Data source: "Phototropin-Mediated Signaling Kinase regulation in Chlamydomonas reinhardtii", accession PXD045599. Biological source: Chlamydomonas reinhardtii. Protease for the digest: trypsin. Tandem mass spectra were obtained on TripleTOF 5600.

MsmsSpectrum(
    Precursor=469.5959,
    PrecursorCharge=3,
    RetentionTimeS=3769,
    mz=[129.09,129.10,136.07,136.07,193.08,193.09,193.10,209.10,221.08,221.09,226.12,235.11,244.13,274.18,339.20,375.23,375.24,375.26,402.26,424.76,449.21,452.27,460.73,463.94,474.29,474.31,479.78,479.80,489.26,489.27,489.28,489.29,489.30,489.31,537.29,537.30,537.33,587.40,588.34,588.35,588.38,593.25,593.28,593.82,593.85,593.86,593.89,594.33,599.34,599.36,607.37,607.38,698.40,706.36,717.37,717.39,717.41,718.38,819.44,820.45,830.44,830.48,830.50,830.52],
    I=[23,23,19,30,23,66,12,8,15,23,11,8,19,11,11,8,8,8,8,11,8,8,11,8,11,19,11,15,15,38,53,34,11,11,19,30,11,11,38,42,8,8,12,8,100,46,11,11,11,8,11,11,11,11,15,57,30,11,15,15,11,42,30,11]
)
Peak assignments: y(2) +VR 274.18; y(4) +SQ 489.28; y(5) +V 588.35; y(6) +E 717.39; y(7) +L 830.48; y(8)^2+ +K 479.80; y(9)^2+ +D 537.30; y(10)^2+ +L 593.85; b(4) 449.21; b(7) +KLE 819.44; a(2) 193.09
Call: GYLDKLEVSQVR
Est. probability: 0.99
Not ruled out: none found
PTMs: none; Precursor error: +6.6 ppm; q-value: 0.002; Taxon: Chlamydomonas reinhardtii; Peptide ends: one end was not made by the enzyme; Stretches of unproven order: G1-Y2, S9-Q10, V11-R12